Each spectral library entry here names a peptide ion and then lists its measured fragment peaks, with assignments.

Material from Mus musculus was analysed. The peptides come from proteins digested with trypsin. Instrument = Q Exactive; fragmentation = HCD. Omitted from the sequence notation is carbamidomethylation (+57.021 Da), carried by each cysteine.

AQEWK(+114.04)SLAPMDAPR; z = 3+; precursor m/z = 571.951
{"mz": 120.080, "i": 3};
{"mz": 129.065, "i": 2};
{"mz": 129.102, "i": 7};
{"mz": 130.065, "i": 8};
{"mz": 136.075, "i": 3};
{"mz": 153.102, "i": 7};
{"mz": 159.092, "i": 10} (immonium W);
{"mz": 166.049, "i": 6};
{"mz": 173.128, "i": 12} (internal SL-28);
{"mz": 175.118, "i": 13} (y1);
{"mz": 183.076, "i": 13} (b2-17);
{"mz": 200.103, "i": 27} (b2);
{"mz": 201.123, "i": 7} (internal SL);
{"mz": 229.099, "i": 2} (internal PM);
{"mz": 255.144, "i": 6} (y2-17);
{"mz": 263.138, "i": 3};
{"mz": 329.144, "i": 14} (b3);
{"mz": 343.208, "i": 36} (y3);
{"mz": 343.667, "i": 52} (y6^2+);
{"mz": 344.129, "i": 3} (internal PMD);
{"mz": 379.186, "i": 3} (b5^2+);
{"mz": 386.203, "i": 2};
{"mz": 401.212, "i": 12};
{"mz": 415.163, "i": 3} (internal APMD);
{"mz": 443.259, "i": 3} (internal K(+114.04)SL);
{"mz": 458.234, "i": 28} (y4);
{"mz": 502.261, "i": 7};
{"mz": 514.295, "i": 6} (internal K(+114.04)SLA);
{"mz": 515.225, "i": 2} (b4);
{"mz": 547.281, "i": 3};
{"mz": 558.263, "i": 3} (internal EWK(+114.04));
{"mz": 589.276, "i": 28} (y5);
{"mz": 615.343, "i": 7};
{"mz": 686.327, "i": 100} (y6);
{"mz": 732.163, "i": 2};
{"mz": 757.365, "i": 23} (b5);
{"mz": 826.401, "i": 2};
{"mz": 830.408, "i": 2};
{"mz": 870.449, "i": 3} (y8);
{"mz": 957.483, "i": 16} (b7)
Probability correct: 99%

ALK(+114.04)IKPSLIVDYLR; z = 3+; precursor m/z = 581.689
{"mz": 120.081, "i": 15};
{"mz": 129.102, "i": 51};
{"mz": 136.076, "i": 10} (immonium Y);
{"mz": 157.133, "i": 59} (a2);
{"mz": 175.118, "i": 20} (y1);
{"mz": 185.092, "i": 6} (internal PS);
{"mz": 185.128, "i": 15} (b2);
{"mz": 185.165, "i": 8};
{"mz": 242.186, "i": 6} (internal IK);
{"mz": 288.204, "i": 7} (y2);
{"mz": 298.177, "i": 7} (internal PSL);
{"mz": 328.235, "i": 8} (internal LK(+114.04)-28);
{"mz": 333.184, "i": 3} (y5^2+);
{"mz": 356.228, "i": 16} (internal LK(+114.04));
{"mz": 370.244, "i": 5};
{"mz": 426.271, "i": 6} (internal IKPS);
{"mz": 427.264, "i": 31} (b3);
{"mz": 433.794, "i": 7};
{"mz": 451.265, "i": 46} (y3);
{"mz": 469.310, "i": 10} (internal LK(+114.04)I);
{"mz": 484.323, "i": 3} (internal K(+114.04)IK);
{"mz": 525.856, "i": 3};
{"mz": 538.309, "i": 9} (y9^2+);
{"mz": 539.354, "i": 7};
{"mz": 540.350, "i": 17} (b4);
{"mz": 566.292, "i": 67} (y4);
{"mz": 598.301, "i": 5};
{"mz": 602.359, "i": 12} (y10^2+);
{"mz": 665.360, "i": 100} (y5);
{"mz": 751.457, "i": 3};
{"mz": 778.443, "i": 36} (y6);
{"mz": 779.971, "i": 33} (y12^2+);
{"mz": 781.489, "i": 12};
{"mz": 891.532, "i": 6} (y7);
{"mz": 894.577, "i": 12};
{"mz": 965.612, "i": 21} (b8);
{"mz": 978.558, "i": 12} (y8);
{"mz": 1075.615, "i": 46} (y9);
{"mz": 1078.700, "i": 6} (b9);
{"mz": 1203.703, "i": 7} (y10)
Probability correct: 99%

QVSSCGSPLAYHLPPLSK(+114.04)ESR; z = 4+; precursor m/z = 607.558
{"mz": 175.118, "i": 7} (y1);
{"mz": 183.113, "i": 29};
{"mz": 183.149, "i": 5};
{"mz": 200.139, "i": 27} (a2);
{"mz": 204.134, "i": 6};
{"mz": 223.157, "i": 5};
{"mz": 228.135, "i": 6} (b2);
{"mz": 262.153, "i": 6} (y2);
{"mz": 305.092, "i": 7} (internal SCG);
{"mz": 351.203, "i": 8};
{"mz": 353.644, "i": 4};
{"mz": 372.167, "i": 13} (internal AYH);
{"mz": 391.194, "i": 7} (y3);
{"mz": 465.751, "i": 6} (y7^2+);
{"mz": 485.251, "i": 14} (internal LAYH);
{"mz": 493.283, "i": 8};
{"mz": 514.279, "i": 62} (y8^2+);
{"mz": 549.338, "i": 5};
{"mz": 574.648, "i": 13} (y14^3+);
{"mz": 582.300, "i": 18} (internal PLAYH);
{"mz": 598.334, "i": 5};
{"mz": 601.241, "i": 6} (b6-18);
{"mz": 633.327, "i": 8} (y4);
{"mz": 688.275, "i": 14} (b7-18);
{"mz": 691.829, "i": 17} (b13-18^2+);
{"mz": 695.390, "i": 28} (internal PLAYHL);
{"mz": 701.339, "i": 5};
{"mz": 720.366, "i": 33} (y5);
{"mz": 731.595, "i": 6};
{"mz": 756.406, "i": 6} (y12^2+);
{"mz": 765.409, "i": 5};
{"mz": 839.437, "i": 8};
{"mz": 861.468, "i": 27} (y14^2+);
{"mz": 912.479, "i": 5} (y7-18);
{"mz": 930.502, "i": 17} (y7);
{"mz": 933.502, "i": 14} (y16^2+);
{"mz": 1009.535, "i": 6} (y8-18);
{"mz": 1027.553, "i": 100} (y8);
{"mz": 1140.619, "i": 10} (y9);
{"mz": 1179.870, "i": 5}
Probability correct: 99%

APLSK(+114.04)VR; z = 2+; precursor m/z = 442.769
{"mz": 70.066, "i": 100} (immonium P);
{"mz": 72.081, "i": 33} (immonium V);
{"mz": 84.045, "i": 7};
{"mz": 84.081, "i": 63};
{"mz": 86.097, "i": 42} (immonium L/I);
{"mz": 87.056, "i": 12};
{"mz": 110.072, "i": 9};
{"mz": 115.051, "i": 8};
{"mz": 120.081, "i": 78};
{"mz": 129.102, "i": 19};
{"mz": 130.086, "i": 8};
{"mz": 136.076, "i": 6};
{"mz": 141.102, "i": 56} (a2);
{"mz": 147.113, "i": 12};
{"mz": 169.097, "i": 47} (b2);
{"mz": 175.119, "i": 16} (y1);
{"mz": 183.149, "i": 37} (internal PL-28);
{"mz": 211.144, "i": 16} (internal PL);
{"mz": 219.149, "i": 65};
{"mz": 247.144, "i": 22};
{"mz": 252.898, "i": 17};
{"mz": 266.161, "i": 11};
{"mz": 271.139, "i": 12};
{"mz": 274.187, "i": 10} (y2);
{"mz": 284.171, "i": 24};
{"mz": 320.200, "i": 14};
{"mz": 346.885, "i": 8};
{"mz": 369.733, "i": 11};
{"mz": 398.244, "i": 14} (y6-18^2+);
{"mz": 407.250, "i": 100} (y6^2+);
{"mz": 414.757, "i": 8};
{"mz": 493.286, "i": 7};
{"mz": 513.315, "i": 20};
{"mz": 516.329, "i": 14} (y3);
{"mz": 526.311, "i": 18};
{"mz": 603.357, "i": 81} (y4);
{"mz": 604.353, "i": 12};
{"mz": 639.393, "i": 45};
{"mz": 716.440, "i": 58} (y5);
{"mz": 813.493, "i": 6} (y6)
Probability correct: 99%

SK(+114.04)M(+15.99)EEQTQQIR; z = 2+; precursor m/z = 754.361
{"mz": 129.103, "i": 7};
{"mz": 175.119, "i": 58} (y1);
{"mz": 198.124, "i": 5};
{"mz": 215.178, "i": 5};
{"mz": 243.144, "i": 6};
{"mz": 255.147, "i": 5};
{"mz": 271.140, "i": 64};
{"mz": 288.203, "i": 24} (y2);
{"mz": 295.140, "i": 24};
{"mz": 312.167, "i": 17} (b2-18);
{"mz": 330.177, "i": 52} (b2);
{"mz": 413.214, "i": 6} (b3-64);
{"mz": 416.259, "i": 33} (y3);
{"mz": 477.209, "i": 17} (b3);
{"mz": 544.320, "i": 23} (y4);
{"mz": 606.255, "i": 6} (b4);
{"mz": 645.367, "i": 52} (y5);
{"mz": 665.338, "i": 27};
{"mz": 697.338, "i": 26};
{"mz": 710.843, "i": 29} (y10^2+);
{"mz": 713.355, "i": 8};
{"mz": 722.359, "i": 52} (prec-64^2+);
{"mz": 725.850, "i": 7};
{"mz": 730.530, "i": 6};
{"mz": 735.294, "i": 10} (b5);
{"mz": 745.351, "i": 18} (prec-18^2+);
{"mz": 773.425, "i": 48} (y6);
{"mz": 902.467, "i": 50} (y7);
{"mz": 1031.506, "i": 73} (y8);
{"mz": 1114.545, "i": 85} (y9-64);
{"mz": 1178.544, "i": 100} (y9);
{"mz": 1220.518, "i": 6} (b9)
Probability correct: 99%

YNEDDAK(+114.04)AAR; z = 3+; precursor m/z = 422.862
{"mz": 88.040, "i": 2} (immonium D);
{"mz": 91.055, "i": 2};
{"mz": 102.055, "i": 8} (immonium E);
{"mz": 110.071, "i": 3};
{"mz": 115.050, "i": 9};
{"mz": 119.049, "i": 5};
{"mz": 120.081, "i": 4};
{"mz": 129.102, "i": 11};
{"mz": 136.076, "i": 100} (immonium Y);
{"mz": 141.102, "i": 7};
{"mz": 147.044, "i": 6};
{"mz": 173.092, "i": 7};
{"mz": 175.119, "i": 17} (y1);
{"mz": 201.087, "i": 8};
{"mz": 216.098, "i": 4} (internal NE-28);
{"mz": 226.083, "i": 2} (internal NE-18);
{"mz": 233.091, "i": 10};
{"mz": 244.092, "i": 5} (internal NE);
{"mz": 246.156, "i": 14} (y2);
{"mz": 250.120, "i": 2} (a2);
{"mz": 251.658, "i": 7};
{"mz": 261.087, "i": 5} (b2-17);
{"mz": 278.113, "i": 7} (b2);
{"mz": 280.170, "i": 4} (y4^2+);
{"mz": 287.177, "i": 7};
{"mz": 317.193, "i": 43} (y3);
{"mz": 342.093, "i": 3};
{"mz": 399.715, "i": 5};
{"mz": 429.209, "i": 4} (internal DAK(+114.04));
{"mz": 457.721, "i": 4};
{"mz": 486.230, "i": 5} (y8-18^2+);
{"mz": 486.725, "i": 5} (y8-17^2+);
{"mz": 495.233, "i": 5} (y8^2+);
{"mz": 502.309, "i": 4};
{"mz": 559.330, "i": 7} (y4);
{"mz": 630.366, "i": 5} (y5);
{"mz": 643.428, "i": 4};
{"mz": 644.426, "i": 10};
{"mz": 745.396, "i": 4} (y6);
{"mz": 860.417, "i": 8} (y7)
Probability correct: 99%